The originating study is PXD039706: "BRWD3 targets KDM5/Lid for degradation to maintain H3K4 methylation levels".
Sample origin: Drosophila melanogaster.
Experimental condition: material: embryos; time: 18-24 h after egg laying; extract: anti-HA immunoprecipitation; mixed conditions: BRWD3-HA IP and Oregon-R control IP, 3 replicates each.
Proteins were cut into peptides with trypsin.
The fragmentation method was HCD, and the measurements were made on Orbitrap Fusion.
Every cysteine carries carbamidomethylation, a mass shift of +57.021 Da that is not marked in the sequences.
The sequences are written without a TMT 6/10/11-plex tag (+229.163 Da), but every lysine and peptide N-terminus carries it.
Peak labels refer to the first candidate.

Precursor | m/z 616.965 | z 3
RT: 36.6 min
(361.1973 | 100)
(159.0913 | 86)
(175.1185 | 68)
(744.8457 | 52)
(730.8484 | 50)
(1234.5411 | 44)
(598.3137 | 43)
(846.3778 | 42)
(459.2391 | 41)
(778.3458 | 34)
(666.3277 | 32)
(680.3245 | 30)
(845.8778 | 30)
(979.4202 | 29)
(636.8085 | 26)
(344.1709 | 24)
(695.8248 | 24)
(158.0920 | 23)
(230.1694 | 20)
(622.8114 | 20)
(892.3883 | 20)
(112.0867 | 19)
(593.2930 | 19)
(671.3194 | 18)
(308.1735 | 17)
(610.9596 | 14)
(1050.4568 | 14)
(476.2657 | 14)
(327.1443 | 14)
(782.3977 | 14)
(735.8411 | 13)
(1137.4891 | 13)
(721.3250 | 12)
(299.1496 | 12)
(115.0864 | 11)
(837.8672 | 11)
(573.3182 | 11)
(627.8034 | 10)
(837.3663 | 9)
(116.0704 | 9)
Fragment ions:
ion	m/z
y1 +R	175.1185
y2 +W	361.1973
y6	721.3250
y7 +G	778.3458
y8 +N	892.3883
y9 +S	979.4202
y10 +A	1050.4568
y11 +S	1137.4891
y12 +P	1234.5411
y13²⁺ +R	695.8248
b3 +GGD	459.2391
b4²⁺ +R	308.1735
b11²⁺	593.2930
b12²⁺ +S	636.8085
b13²⁺ +S	680.3245
b14²⁺ +E	744.8457
y1-NH3	158.0920
y2-NH3	344.1709
b4-NH3	598.3137
b6-NH3	782.3977
b12-H2O²⁺	627.8034
b13-H2O²⁺	671.3194
b14-H2O²⁺	735.8411
precursor-H2O³⁺	610.9596
imm. R-NH3	112.0867
imm. W	159.0913
cleaved tag	230.1694
Peptide: GGDRPSASNGGSSEWR
Estimated probability: 99%
PTMs: only the fixed ones; Theoretical neutral mass: 1847.8713 Da; Bond coverage: 13 of 15; From protein: Eukaryotic translation initiation factor 3 subunit A (eIF3a, Q9VN25); Taxon: Drosophila melanogaster; Precursor neutral mass: 1847.873 Da